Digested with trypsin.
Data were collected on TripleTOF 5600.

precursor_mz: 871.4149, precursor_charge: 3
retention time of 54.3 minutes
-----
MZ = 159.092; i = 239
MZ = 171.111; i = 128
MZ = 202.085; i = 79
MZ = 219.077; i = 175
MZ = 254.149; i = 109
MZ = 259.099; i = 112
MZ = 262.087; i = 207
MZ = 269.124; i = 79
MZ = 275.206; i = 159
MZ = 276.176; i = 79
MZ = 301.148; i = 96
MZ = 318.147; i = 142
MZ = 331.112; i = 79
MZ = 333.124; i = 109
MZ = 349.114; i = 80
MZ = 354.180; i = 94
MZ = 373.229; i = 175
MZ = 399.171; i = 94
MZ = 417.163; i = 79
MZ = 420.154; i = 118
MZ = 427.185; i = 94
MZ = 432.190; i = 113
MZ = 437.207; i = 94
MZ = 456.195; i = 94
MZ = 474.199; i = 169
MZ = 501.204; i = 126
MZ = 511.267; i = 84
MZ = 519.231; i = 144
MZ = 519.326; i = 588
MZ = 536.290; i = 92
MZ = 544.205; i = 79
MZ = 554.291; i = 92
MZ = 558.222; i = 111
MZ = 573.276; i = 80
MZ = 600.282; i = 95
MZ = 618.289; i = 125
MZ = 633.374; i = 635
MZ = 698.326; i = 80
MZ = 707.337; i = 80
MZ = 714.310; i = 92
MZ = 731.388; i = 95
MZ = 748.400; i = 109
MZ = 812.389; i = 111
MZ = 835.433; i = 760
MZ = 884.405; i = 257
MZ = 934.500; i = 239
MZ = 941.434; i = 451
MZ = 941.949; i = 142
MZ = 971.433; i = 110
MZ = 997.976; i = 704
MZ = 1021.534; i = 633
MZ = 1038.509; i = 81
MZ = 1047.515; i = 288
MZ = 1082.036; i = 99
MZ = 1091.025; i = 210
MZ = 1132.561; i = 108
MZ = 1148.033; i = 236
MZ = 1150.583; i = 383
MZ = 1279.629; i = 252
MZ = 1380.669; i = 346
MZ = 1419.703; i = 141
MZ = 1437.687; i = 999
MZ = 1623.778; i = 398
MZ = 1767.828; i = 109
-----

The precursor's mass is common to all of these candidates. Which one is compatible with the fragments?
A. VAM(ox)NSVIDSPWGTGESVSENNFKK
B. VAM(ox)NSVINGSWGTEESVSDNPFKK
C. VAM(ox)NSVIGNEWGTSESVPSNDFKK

VAM(ox)NSVINGSWGTEESVSDNPFKK (B). A count of matched b and y ions gives 12 for A, 27 for B and 17 for C.

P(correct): 99%
Fragment assignments: 275.206 [y2], 519.326 [y4], 633.374 [y5], 748.400 [y6], 835.433 [y7], 934.500 [y8], 1021.534 [y9], 511.267 [y9^2], 1150.583 [y10], 1279.629 [y11], 1380.669 [y12], 1437.687 [y13], 1623.778 [y14], 812.389 [y14^2], 1767.828 [y16], 884.405 [y16^2], 941.434 [y17^2], 997.976 [y18^2], 1047.515 [y19^2], 1091.025 [y20^2], 1148.033 [y21^2], 171.111 [b2], 318.147 [b3], 432.190 [b4], 519.231 [b5], 618.289 [b6], 731.388 [b7], 1132.561 [y10-H2O], 1038.509 [y19-H2O^2], 1082.036 [y20-H2O^2], 254.149 [b3-CH4SO], 501.204 [b5-H2O], 554.291 [b6-CH4SO], 600.282 [b6-H2O], 262.087 [int. M(ox)N], 333.124 [int. AM(ox)N], 417.163 [int. GTEE], 420.154 [int. AM(ox)NS], 474.199 [int. WGTE], 159.092 [imm W]